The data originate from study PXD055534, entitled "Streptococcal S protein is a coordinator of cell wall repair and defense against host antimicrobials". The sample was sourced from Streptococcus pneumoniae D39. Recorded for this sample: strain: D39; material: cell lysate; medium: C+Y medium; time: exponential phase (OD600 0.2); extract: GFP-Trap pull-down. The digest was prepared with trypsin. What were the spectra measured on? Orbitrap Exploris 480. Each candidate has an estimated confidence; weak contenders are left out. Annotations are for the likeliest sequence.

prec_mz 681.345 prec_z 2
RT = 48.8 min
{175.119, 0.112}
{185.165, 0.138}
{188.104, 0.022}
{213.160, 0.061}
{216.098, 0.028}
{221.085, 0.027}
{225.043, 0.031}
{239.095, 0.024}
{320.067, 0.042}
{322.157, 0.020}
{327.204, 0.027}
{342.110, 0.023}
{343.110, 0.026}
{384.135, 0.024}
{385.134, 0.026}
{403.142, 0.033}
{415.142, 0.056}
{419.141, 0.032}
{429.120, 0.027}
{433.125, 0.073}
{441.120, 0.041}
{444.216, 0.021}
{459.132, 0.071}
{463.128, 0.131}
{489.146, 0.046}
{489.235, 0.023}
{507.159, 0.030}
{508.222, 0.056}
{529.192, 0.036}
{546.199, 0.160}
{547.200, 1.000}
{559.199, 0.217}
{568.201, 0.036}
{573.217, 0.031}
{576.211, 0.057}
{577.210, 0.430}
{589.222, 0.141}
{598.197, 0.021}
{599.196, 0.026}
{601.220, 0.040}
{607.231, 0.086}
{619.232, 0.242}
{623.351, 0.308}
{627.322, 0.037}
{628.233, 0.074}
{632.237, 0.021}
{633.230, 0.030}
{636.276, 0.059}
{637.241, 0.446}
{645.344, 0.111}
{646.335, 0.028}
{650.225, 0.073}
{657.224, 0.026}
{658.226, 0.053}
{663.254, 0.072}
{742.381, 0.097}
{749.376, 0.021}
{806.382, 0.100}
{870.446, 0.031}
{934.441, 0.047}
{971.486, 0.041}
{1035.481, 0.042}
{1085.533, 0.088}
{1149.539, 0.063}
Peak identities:
ion	m/z
y1 +R	175.119
y2 +M(+15.99)	322.157
y4 +GE	508.222
y5 +Q	636.276
y6 +L	749.376
y7 +G	806.382
y8 +Q	934.441
y9 +T	1035.481
y10 +N	1149.539
b2 +IV	213.160
b3 +N	327.204
y7-CH4SO	742.381
y8-CH4SO	870.446
y9-CH4SO	971.486
y10-CH4SO	1085.533
a2	185.165
Likeliest peptide: IVNTQGLQGEM(+15.99)R, probable, 90%
Formula: C55H96N18O20S
Calculated monoisotopic mass: 1360.6769 Da
Bonds covered: 9 of 11
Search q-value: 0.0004
Protein: Ribosome maturation factor RimM (rimM, Q04LC6)
Species: Streptococcus pneumoniae
Measured neutral mass: 1360.675 Da
Residues whose order the peaks leave open: I1-V2, G9-E10